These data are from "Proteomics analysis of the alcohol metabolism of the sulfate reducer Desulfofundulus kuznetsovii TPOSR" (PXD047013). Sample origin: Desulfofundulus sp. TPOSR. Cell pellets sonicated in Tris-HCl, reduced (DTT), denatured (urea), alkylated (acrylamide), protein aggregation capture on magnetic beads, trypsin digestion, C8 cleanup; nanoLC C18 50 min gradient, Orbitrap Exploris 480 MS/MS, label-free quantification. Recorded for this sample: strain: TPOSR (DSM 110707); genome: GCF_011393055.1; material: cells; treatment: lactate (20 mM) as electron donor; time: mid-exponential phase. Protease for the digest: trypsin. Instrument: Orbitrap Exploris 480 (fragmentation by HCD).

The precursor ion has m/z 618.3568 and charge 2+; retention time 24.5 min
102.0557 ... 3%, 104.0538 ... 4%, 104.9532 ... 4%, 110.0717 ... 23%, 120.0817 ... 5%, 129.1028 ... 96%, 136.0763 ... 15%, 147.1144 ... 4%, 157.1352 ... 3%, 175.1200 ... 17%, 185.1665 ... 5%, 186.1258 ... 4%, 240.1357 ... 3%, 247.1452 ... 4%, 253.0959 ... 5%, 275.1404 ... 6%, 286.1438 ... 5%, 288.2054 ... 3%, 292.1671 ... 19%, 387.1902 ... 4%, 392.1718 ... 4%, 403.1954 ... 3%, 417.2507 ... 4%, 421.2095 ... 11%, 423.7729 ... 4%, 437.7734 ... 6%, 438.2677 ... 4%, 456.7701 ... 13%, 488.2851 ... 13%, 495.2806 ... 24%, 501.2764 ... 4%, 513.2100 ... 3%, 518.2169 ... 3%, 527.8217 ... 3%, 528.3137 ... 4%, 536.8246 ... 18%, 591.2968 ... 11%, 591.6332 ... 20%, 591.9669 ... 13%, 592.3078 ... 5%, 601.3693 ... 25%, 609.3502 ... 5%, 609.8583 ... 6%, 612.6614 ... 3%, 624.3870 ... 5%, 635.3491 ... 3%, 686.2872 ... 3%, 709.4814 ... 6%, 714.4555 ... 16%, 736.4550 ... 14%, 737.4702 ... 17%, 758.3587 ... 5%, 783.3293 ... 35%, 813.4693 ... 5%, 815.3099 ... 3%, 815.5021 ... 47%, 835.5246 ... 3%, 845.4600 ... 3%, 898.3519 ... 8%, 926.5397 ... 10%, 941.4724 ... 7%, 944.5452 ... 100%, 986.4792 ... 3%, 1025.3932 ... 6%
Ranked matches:
#1 YKETLLALER, 0.99
Calculated monoisotopic mass: 1234.6921 Da
Share of listed intensity explained: 44%
Source protein: DNA phosphorothioation-dependent restriction protein DptH (SAMN02745219_01086, A0A1M6E0T0)
Protein positions: 1227-1236
Measured neutral mass: 1234.699 Da
Assigned peaks:
944.5452,y8
815.5021,y7
601.3693,y5
292.1671,b2
536.8246,y9++
175.1200,y1
714.4555,y6
136.0763,imm(Y)
488.2851,y4
421.2095,b3
926.5397,y8-H2O
275.1404,b2-NH3
609.3502,precursor-H2O++
528.3137,y9-NH3++
417.2507,y3
102.0557,imm(E)
635.3491,b5
403.1954,b3-H2O
527.8217,y9-H2O++